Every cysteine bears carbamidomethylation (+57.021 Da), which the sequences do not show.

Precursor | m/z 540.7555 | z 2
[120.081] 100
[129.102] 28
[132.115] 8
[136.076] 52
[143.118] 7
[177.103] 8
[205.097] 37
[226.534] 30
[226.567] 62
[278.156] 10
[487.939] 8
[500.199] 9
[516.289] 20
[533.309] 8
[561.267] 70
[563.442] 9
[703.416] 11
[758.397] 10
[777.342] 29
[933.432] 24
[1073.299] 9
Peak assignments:
278.16: y2
561.27: y5
777.34: y7
933.43: y9
205.10: b2
129.10: y1-H2O
177.10: a2
120.08: immonium F
Top candidate: FGVTDPDAMK (firm)
Chemical formula: C47H73N11O16S; Theoretical neutral mass: 1079.4957 Da; Bonds covered: 5 of 9; Source protein: methylmalonyl-CoA mutase (Ferpe_2025, H9UEX9); Residues: 310-319; Observed mass: 1079.496 Da

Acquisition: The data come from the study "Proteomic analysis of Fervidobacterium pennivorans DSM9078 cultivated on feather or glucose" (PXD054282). Organism: Fervidobacterium pennivorans DSM 9078. The sample: strain: DSM 9078; genome: CP003260. Proteins were digested with trypsin. Data were collected on Orbitrap Exploris 480.